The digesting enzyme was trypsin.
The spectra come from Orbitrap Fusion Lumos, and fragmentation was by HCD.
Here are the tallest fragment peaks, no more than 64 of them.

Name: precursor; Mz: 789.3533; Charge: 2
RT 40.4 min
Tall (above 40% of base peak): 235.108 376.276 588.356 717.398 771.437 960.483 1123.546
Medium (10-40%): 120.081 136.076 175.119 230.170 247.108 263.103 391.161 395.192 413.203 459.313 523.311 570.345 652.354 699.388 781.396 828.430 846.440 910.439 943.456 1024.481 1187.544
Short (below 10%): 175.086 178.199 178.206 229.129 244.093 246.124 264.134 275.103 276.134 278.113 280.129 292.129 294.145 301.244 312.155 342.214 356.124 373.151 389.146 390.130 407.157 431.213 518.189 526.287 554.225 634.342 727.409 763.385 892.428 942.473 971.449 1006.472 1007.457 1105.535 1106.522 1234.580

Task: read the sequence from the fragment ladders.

Precursor record: m/z 789.3533 | charge 2+ | neutral mass 1576.692 Da.

From a start of water plus a proton (19.018), the y ions read from the C-terminal end:
y1 376.276: +357.258 = K(+229.16)
y2 523.311: +147.035 = M(+15.99)
y3 652.354: +129.043 = E
y4 781.396: +129.042 = E
y5 910.439: +129.043 = E
y6 1024.481: +114.042 = N
y7 1187.544: +163.063 = Y
From the final y ion to the full peptide (MH+): 390.16 = an unread stretch

b series read N-terminus first; origin at a proton (1.007):
b2 263.103: +262.096 = maybe D + F, or M + M; order not shown
b3 391.161: +128.058 = Q
b4 554.225: +163.064 = Y

Putting the steps together: <262.096>QYNEEEM(ox)K(tmt). This is not a full sequence.

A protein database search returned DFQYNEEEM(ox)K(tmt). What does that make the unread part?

DF accounts for the 262.096 gap (calc. 262.095).
The whole peptide comes to 1576.692 Da, against 1576.692 measured.

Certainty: 0.99
Matched peaks: 120.081 (Imm-F) | 136.076 (Imm-Y) | 230.170 (whole tag) | 235.108 (a2) | 263.103 (b2) | 373.151 (b3-H2O) | 376.276 (y1) | 389.146 (internal YNE-H2O) | 391.161 (b3) | 407.157 (internal YNE) | 459.313 (y2-CH4SO) | 523.311 (y2) | 554.225 (b4) | 588.356 (y3-CH4SO) | 634.342 (y3-H2O) | 652.354 (y3) | 717.398 (y4-CH4SO) | 763.385 (y4-H2O) | 781.396 (y4) | 846.440 (y5-CH4SO) | 892.428 (y5-H2O) | 910.439 (y5) | 960.483 (y6-CH4SO) | 1006.472 (y6-H2O) | 1007.457 (y6-NH3) | 1024.481 (y6) | 1123.546 (y7-CH4SO) | 1187.544 (y7)